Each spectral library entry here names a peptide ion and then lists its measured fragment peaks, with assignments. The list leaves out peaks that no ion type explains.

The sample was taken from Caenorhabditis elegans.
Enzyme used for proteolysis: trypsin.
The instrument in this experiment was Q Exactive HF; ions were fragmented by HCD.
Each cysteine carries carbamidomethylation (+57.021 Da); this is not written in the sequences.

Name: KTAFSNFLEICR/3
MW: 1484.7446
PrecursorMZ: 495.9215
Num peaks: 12
120.081 999 F immonium
145.097 72 internal TA-CO
173.093 59 internal TA
175.119 197 y1
318.122 66 y2-NH3
335.148 49 y2
448.236 77 y3
577.276 509 y4
632.301 54 b6-NH3
649.332 77 b6
690.357 197 y5
796.396 71 b7
P(correct): 0.99